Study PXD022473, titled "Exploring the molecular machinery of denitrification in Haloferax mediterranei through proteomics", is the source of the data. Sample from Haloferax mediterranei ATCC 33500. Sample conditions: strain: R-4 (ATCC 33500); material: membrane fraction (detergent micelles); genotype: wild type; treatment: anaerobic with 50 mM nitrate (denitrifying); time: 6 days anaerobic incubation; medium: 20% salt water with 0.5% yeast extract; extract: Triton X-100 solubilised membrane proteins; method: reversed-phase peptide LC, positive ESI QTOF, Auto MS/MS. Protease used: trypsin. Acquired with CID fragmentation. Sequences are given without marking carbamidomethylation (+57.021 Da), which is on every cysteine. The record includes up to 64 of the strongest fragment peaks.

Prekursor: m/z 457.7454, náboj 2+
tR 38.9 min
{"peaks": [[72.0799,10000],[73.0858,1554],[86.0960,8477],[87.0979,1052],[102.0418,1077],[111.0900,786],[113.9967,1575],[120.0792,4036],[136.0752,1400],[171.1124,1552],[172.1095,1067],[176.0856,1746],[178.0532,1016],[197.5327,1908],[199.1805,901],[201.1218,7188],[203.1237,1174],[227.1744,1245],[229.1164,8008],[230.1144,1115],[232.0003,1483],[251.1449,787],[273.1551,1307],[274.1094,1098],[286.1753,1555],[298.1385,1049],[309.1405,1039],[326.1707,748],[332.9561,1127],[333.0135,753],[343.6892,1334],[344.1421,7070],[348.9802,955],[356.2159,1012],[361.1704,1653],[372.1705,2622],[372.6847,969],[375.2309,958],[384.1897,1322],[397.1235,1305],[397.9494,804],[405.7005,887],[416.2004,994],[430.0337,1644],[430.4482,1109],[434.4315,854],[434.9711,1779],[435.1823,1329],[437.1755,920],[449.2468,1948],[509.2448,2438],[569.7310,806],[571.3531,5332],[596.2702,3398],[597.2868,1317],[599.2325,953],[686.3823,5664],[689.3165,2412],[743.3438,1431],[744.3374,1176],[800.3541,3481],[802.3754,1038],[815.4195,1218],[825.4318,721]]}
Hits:
1) VEDPVSLR: 80%
2) other: 20%
Precursor neutral mass: 913.476 Da
Labelled peaks: immonium V = 72.0799; immonium L/I = 86.0960; immonium L/I isotope = 87.0979; a2 = 201.1218; b2 = 229.1164; y5 2+ = 286.1753; y6 2+ = 343.6892; b3 = 344.1421; y3 = 375.2309; y5 = 571.3531; y6 = 686.3823; y7 = 815.4195